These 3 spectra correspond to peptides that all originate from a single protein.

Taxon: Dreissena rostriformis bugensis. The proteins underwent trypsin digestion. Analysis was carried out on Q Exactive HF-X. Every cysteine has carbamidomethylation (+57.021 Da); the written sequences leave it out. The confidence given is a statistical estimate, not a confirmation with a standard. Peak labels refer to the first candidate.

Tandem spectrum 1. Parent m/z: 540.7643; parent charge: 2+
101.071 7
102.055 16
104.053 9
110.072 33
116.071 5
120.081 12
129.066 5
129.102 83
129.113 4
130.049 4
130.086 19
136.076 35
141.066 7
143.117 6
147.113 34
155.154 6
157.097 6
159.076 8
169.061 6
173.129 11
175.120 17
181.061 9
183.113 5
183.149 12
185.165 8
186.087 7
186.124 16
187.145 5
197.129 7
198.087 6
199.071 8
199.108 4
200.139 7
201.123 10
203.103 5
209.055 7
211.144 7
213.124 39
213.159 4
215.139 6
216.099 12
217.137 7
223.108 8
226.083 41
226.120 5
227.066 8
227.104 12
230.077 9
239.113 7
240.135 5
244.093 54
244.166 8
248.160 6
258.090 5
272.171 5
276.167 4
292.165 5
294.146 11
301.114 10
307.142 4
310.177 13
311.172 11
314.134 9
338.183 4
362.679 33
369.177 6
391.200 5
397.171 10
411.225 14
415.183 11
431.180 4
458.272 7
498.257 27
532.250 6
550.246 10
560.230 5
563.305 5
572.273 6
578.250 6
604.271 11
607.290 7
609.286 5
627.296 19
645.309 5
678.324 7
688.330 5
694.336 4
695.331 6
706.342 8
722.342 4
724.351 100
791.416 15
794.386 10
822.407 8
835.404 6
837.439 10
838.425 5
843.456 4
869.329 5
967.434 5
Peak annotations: y1 +K 147.113, y2 +Y 310.177, y3 +T 411.225, y4 +S 498.257, y5 +E 627.296, y6 +P 724.351, y6++ 362.679, y7 +L 837.439, b2 +EN 244.093, y1-H2O 129.102, y1-NH3 130.086, y2-H2O 292.165, y5-H2O 609.286, y6-H2O 706.342, b2-H2O 226.083, b2-NH3 227.066, a1 102.055, a2 216.099, p-NH3++ 532.250, internal PES 314.134, internal PEST 415.183, internal PESTY 578.250, imm Y 136.076
Possible sequences:
1) ENLPESTYK | firm

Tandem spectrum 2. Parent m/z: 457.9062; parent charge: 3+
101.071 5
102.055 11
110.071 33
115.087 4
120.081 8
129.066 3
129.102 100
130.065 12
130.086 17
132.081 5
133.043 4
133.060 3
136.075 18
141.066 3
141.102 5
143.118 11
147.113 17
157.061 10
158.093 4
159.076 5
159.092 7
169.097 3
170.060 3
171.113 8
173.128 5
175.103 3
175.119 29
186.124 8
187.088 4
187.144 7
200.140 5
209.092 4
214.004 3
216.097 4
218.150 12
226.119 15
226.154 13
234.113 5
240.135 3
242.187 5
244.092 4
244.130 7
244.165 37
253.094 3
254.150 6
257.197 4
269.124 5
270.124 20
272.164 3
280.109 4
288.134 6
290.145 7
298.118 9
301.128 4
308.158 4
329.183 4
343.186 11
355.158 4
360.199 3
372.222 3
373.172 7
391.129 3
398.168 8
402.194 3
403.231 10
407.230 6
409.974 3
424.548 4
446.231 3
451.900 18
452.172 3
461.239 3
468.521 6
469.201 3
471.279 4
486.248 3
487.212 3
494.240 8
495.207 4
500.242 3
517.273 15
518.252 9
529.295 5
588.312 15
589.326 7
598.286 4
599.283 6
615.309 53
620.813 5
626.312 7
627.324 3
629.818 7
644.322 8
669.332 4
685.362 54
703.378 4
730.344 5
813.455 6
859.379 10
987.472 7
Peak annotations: y1 +R 175.119, y2 +D 290.145, y3 +L 403.231, y4 +N 517.273, y5 +A 588.312, y6 +P 685.362, y6++ 343.186, y7 +K 813.455, y7++ 407.230, y8++ +K 471.279, y1-NH3 158.093, y4-NH3 500.242, b2-H2O 298.118, b5-H2O 669.332, a1 102.055, a2 288.134, p-H2O+++ 451.900, internal DKK 372.222, imm W 159.092
Possible sequences:
1) EWDKKPANLDR | firm

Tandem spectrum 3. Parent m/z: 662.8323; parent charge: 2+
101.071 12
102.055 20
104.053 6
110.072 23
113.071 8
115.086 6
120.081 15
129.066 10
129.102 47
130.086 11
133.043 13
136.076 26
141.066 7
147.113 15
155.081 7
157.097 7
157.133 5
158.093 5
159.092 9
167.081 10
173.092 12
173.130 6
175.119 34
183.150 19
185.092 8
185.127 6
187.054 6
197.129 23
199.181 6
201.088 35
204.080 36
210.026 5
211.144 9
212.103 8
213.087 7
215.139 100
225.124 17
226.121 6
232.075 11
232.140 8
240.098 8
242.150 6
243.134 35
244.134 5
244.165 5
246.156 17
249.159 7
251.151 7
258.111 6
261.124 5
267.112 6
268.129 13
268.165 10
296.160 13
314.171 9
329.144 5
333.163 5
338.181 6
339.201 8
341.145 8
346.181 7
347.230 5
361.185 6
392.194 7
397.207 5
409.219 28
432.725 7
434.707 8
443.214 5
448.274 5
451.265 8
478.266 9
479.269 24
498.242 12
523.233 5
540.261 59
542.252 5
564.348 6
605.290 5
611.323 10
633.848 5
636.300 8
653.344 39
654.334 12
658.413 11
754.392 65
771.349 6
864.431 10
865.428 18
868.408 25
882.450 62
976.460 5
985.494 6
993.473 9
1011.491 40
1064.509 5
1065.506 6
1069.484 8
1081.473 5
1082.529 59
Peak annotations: y1 +R 175.119, y2 +A 246.156, y3 +Y 409.219, y4 +M 540.261, y5 +I 653.344, y6 +T 754.392, y7 +Q 882.450, y8 +E 1011.491, y9 +A 1082.529, b2 +EL 243.134, b3 +A 314.171, b4 +E 443.214, y1-NH3 158.093, y3-NH3 392.194, y4-NH3 523.233, y7-NH3 865.428, y7-H2O++ 432.725, y8-H2O 993.473, y9-NH3 1065.506, b2-H2O 225.124, b3-H2O 296.160, a1 102.055, a2 215.139, internal LA-CO 157.133, internal AE-CO 173.092, internal LA 185.127, internal AE 201.088, internal EQ-H2O 240.098, internal EQ 258.111, internal AEQ 329.144, internal TIM 346.181, imm Q 101.071, imm M 104.053, imm Y 136.076
Possible sequences:
1) ELAEQTIMYAR | firm

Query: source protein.
26S proteasome non-ATPase regulatory subunit 8 (DPMN_094849, A0A9D4R311, Dreissena polymorpha).

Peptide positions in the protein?
EWDKKPANLDR (17-27), ENLPESTYK (96-104), ELAEQTIMYAR (249-259).

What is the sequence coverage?
A total of 31 of 265 residues (12%).